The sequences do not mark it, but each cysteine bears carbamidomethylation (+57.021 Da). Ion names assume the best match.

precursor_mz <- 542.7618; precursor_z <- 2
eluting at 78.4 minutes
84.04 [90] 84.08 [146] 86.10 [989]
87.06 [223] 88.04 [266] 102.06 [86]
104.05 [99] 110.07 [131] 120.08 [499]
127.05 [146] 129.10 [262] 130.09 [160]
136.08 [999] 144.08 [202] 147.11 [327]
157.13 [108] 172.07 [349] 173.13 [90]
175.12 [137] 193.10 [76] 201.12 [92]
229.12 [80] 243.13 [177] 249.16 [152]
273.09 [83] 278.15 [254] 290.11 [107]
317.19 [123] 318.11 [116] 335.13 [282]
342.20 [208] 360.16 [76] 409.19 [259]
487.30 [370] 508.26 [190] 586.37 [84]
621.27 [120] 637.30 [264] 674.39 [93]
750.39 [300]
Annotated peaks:
84.04: imm(E-H2O)
84.08: imm(K-NH3)
86.10: imm(L/I)
87.06: a1
102.06: imm(E)
104.05: imm(M)
129.10: y1-H2O
130.09: y1-NH3
136.08: imm(Y)
144.08: a2
147.11: y1
172.07: b2
201.12: int EV-CO
229.12: int EV
243.13: int LE
278.15: y2
318.11: b3-NH3
335.13: b3
342.20: int LEV
360.16: int EVM
409.19: y3
508.26: y4
637.30: y5
750.39: y6
Match: NGYLEVMMK
Conf.: 0.99
Modified residues: none
Monoisotopic mass: 1083.5093 Da
Cleavages seen: 7 of 8
Protein's organism: Dicentrarchus labrax
Observed mass: 1083.509 Da
Residues the ladder does not order: N1-G2

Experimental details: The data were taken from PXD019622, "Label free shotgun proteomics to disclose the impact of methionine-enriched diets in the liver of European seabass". Origin (species): Dicentrarchus labrax. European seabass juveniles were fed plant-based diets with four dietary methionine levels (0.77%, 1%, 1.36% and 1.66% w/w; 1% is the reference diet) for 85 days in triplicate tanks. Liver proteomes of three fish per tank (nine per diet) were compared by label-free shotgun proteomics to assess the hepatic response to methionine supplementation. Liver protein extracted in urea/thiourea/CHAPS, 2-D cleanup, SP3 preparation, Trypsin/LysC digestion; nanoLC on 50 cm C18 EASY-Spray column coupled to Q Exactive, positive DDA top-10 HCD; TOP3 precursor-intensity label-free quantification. Sample details: material: liver; time: 85 days of feeding. Enzyme: trypsin. Tandem mass spectra were obtained on Q Exactive.